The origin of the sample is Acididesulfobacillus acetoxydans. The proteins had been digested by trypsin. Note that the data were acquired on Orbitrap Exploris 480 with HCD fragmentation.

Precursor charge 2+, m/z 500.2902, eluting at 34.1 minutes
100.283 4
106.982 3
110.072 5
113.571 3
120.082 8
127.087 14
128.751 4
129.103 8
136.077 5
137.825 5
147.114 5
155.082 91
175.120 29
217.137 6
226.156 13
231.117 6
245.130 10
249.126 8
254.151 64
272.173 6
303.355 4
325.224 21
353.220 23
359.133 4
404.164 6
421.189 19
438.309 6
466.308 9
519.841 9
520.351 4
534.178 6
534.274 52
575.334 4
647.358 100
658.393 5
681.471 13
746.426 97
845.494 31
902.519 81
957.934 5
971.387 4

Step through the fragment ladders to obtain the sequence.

With m/z 500.2902 and charge 2+, the precursor has a neutral mass of 998.566 Da.

y series read C-terminus first; origin at water plus a proton (19.018):
y1 175.120: +156.102 = R
y3 421.189: +246.069 = a gap that may be D + M (this step gives no order)
y4 534.274: +113.085 = L/I
y5 647.358: +113.084 = L/I
y6 746.426: +99.068 = V
y7 845.494: +99.068 = V
y8 902.519: +57.025 = G
Intact peptide (MH+) less the final y ion: 97.05 = P

b ions in order from the N-terminus, measured from a proton (1.007):
b2 155.082: +154.075 = a gap that may be G + P (this step gives no order)
b3 254.151: +99.069 = V
b4 353.220: +99.069 = V
b5 466.308: +113.088 = L/I

That gives PGVVLL<246.069>R; these steps do not settle the rest. L stands for leucine or isoleucine, which have the same mass.

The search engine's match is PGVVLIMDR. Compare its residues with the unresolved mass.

- MD: calculated 246.067, observed 246.069
The whole peptide comes to 998.558 Da, against 998.566 measured.

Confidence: 0.99
Peak assignments: 175.120 y(1), 421.189 y(3), 534.274 y(4), 647.358 y(5), 746.426 y(6), 845.494 y(7), 902.519 y(8), 155.082 b(2), 254.151 b(3), 353.220 b(4), 466.308 b(5), 404.164 y(3)-NH3, 127.087 a(2), 226.156 a(3), 325.224 a(4), 438.309 a(5)